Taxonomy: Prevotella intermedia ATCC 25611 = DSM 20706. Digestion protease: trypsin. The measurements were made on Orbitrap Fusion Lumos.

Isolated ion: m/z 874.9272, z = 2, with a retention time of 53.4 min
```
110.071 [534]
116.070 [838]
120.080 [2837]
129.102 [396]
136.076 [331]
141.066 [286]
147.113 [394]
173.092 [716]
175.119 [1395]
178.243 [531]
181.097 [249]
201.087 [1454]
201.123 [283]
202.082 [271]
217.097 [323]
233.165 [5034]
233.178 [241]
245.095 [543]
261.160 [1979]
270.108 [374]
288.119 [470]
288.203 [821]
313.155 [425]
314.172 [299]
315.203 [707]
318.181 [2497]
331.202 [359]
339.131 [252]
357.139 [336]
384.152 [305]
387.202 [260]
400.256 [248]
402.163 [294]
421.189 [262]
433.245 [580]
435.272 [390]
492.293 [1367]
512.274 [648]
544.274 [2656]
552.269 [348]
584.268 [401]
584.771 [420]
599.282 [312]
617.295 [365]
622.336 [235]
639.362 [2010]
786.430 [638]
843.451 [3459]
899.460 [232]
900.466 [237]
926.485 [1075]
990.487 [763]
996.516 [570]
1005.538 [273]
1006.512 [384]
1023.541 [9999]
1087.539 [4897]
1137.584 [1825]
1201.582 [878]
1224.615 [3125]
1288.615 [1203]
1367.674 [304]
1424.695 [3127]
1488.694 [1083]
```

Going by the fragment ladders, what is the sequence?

Converting the precursor at m/z 874.9272 (2+) to neutral mass gives 1747.840 Da.

y ladder, starting at 19.018 for water plus a proton, read from the C-terminus:
y1 175.119: +156.101 = R
y2 288.203: +113.084 = L/I
y3 435.272: +147.069 = F
y4 492.293: +57.021 = G
y5 639.362: +147.069 = F
y6 786.430: +147.068 = F
y7 843.451: +57.021 = G
y8 990.487: +147.036 = M(+15.99)
y9 1087.539: +97.052 = P
y10 1201.582: +114.043 = N
y11 1288.615: +87.033 = S
y13 1488.694: +200.079 = perhaps A + E (order unknown)
Between the last y ion and the whole peptide (MH+): 260.15 = perhaps F + L/I (order unknown)

b ladder, read from the N-terminal end, beginning with a proton (1.007):
b2 261.160: +260.153 = perhaps F + L/I (order unknown)
b3 318.181: +57.021 = G

b 318.181 plus y 1288.615 differs from the neutral mass plus two protons by 143.06 = E(+14.02)

Result: [260.153]GE[Methyl]SNPM[Oxidation]GFFGFLR, incomplete where a mass is shown. L = Leu or Ile.

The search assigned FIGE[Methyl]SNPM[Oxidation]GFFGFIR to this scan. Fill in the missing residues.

Gap 260.153 -> FI (260.152)
Total: 1747.839 Da calculated, 1747.840 Da from the precursor.

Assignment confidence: 90%
Explained peaks:
imm(F): 120.080
internal GE[Methyl]-28: 173.092
y1: 175.119
internal GE[Methyl]: 201.087
internal SN: 202.082
a2: 233.165
internal PM[Oxidation]: 245.095
b2: 261.160
internal GE[Methyl]S-18: 270.108
internal GE[Methyl]S: 288.119
y2: 288.203
internal IGE[Methyl]: 314.172
b3: 318.181
internal GE[Methyl]SN: 402.163
y3: 435.272
y4: 492.293
y9-64(2+): 512.274
y9(2+): 544.274
y5-17: 622.336
y5: 639.362
y6: 786.430
y7: 843.451
y8-64: 926.485
y8: 990.487
y9-64: 1023.541
y9: 1087.539
y10-64: 1137.584
y10: 1201.582
y11-64: 1224.615
y11: 1288.615
y12-64: 1367.674
y13-64: 1424.695
y13: 1488.694